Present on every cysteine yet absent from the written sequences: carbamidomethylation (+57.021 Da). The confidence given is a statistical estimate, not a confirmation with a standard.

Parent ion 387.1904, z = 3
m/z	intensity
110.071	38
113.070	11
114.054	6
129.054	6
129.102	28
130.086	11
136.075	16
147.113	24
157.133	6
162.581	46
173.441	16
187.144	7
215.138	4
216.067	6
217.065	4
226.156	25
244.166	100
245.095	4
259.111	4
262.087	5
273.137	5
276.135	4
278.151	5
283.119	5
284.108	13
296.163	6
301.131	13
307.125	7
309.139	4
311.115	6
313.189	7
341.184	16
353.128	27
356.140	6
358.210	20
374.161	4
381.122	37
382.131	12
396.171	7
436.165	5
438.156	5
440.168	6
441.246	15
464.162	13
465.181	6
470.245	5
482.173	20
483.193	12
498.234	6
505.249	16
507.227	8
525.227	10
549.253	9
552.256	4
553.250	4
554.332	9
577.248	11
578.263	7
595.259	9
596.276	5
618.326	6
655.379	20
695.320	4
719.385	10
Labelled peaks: 147.11 y1 +K, 244.17 y2 +P, 358.21 y3 +N, 505.25 y4 +M(ox), 618.33 y5 +L, 719.39 y6 +T, 507.23 b8++, 129.10 y1-H2O, 130.09 y1-NH3, 226.16 y2-H2O, 341.18 y3-NH3, 441.25 y4-CH4SO, 554.33 y5-CH4SO, 655.38 y6-CH4SO, 113.07 a1, 276.14 a2, 110.07 imm(H), 136.08 imm(Y)
Proposed peptide: (+26)-NYHTLM(ox)NPK
Match probability: 80%
Next best: something else 20%
Observed mass: 1158.549 Da

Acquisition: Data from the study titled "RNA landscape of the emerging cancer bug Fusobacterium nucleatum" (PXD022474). The sample originates from Fusobacterium nucleatum subsp. nucleatum ATCC 23726. Sample conditions: strain: ATCC 23726. enzyme=trypsin. Acquisition details: instrument Orbitrap Fusion, fragmentation HCD.